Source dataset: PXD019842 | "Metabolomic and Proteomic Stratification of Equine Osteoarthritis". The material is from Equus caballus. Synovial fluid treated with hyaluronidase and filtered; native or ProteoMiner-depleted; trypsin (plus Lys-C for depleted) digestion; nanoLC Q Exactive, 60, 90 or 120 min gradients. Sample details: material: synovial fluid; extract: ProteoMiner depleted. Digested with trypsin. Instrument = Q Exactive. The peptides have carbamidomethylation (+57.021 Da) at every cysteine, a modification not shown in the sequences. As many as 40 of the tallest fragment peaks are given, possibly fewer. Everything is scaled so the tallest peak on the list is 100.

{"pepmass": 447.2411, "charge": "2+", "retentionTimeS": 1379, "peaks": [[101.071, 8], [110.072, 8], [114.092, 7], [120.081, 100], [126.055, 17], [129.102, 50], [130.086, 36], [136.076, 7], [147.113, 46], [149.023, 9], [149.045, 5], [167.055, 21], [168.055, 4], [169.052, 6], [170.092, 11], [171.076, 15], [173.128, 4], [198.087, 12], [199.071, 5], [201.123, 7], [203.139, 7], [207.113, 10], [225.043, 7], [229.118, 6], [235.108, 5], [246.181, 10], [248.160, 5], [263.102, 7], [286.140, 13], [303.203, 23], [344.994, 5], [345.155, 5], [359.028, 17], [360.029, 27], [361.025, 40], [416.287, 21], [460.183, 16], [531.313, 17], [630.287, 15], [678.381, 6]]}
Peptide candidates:
- QSFDLGVK, probability 0.99
Precursor error: +2.5 ppm | Explained intensity: 65% | Cleavages seen: 6 of 7 | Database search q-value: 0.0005 | Neutral mass: 892.468 Da | Residues the ladder does not order: Q1-S2
Fragment annotation:
- 147.113: y1+
- 246.181: y2+
- 303.203: y3+
- 416.287: y4+
- 531.313: y5+
- 678.381: y6+
- 129.102: y1-H2O+
- 130.086: y1-NH3+
- 198.087: b2-H2O+
- 199.071: b2-NH3+
- 345.155: b3-H2O+
- 460.183: b4-H2O+
- 630.287: b6-H2O+
- 101.071: a1+
- 201.123: int. DL-CO
- 207.113: int. SF-CO
- 229.118: int. DL
- 235.108: int. SF
- 263.102: int. FD
- 286.140: int. DLG
- 120.081: immonium F